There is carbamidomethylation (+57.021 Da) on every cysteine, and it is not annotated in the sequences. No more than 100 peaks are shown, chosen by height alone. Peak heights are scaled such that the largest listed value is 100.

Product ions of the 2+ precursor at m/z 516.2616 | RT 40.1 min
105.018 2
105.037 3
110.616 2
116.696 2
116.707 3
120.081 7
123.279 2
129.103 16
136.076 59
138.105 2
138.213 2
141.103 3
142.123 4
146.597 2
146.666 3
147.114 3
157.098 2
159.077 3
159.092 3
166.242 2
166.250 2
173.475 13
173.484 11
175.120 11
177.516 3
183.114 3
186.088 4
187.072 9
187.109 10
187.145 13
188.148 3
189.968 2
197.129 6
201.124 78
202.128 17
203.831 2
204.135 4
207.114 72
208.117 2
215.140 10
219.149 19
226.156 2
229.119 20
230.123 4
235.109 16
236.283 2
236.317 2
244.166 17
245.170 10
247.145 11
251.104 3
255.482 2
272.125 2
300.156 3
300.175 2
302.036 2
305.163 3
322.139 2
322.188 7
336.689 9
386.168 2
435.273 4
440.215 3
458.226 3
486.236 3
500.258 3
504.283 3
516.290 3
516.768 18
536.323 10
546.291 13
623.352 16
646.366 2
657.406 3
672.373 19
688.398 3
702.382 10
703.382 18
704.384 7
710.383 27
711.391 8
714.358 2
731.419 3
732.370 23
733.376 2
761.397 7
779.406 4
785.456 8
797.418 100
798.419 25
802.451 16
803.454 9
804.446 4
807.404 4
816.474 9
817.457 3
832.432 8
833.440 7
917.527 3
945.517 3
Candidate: AYSSSTLFR (secure)
Monoisotopic mass: 1030.5084 Da
Mass error: +0.3 ppm
Bond coverage: 7 of 8
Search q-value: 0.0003
Annotated peaks:
  797.42 y7
  207.11 a2
  136.08 imm. Y
  710.38 y6
  798.42 y7 isotope
  623.35 y5
  235.11 b2
  175.12 y1
  536.32 y4
  711.39 y6 isotope
  120.08 imm. F
  322.19 y2
  779.41 y7-H2O
  435.27 y3
  305.16 y2-NH3
  322.14 b3
  208.12 a2 isotope

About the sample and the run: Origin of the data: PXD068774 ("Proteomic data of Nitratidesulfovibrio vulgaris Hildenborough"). Organism: Nitratidesulfovibrio vulgaris str. Hildenborough. The study examines how the sulfonamide antibiotic sulfamethoxazole (SMX) affects the physiology and proteome of the sulfate-reducing bacterium Nitratidesulfovibrio vulgaris Hildenborough, which transforms SMX anaerobically. Triplicate cultures grown on hydrogen plus acetate with sulfate, with or without 100 µM SMX, and SMX cultures grown with lactate and sulfate were harvested in stationary phase for label-free shotgun proteomics. Sample details: strain: Hildenborough DSM 644; material: whole cell pellet; treatment: no sulfamethoxazole; dose: 0 µM; medium: hydrogen, acetate, sulfate; time: day 31, late stationary phase; extract: tryptic digest of crude extract. For digestion, trypsin was used. Fragmentation by HCD; spectra measured on Orbitrap Fusion.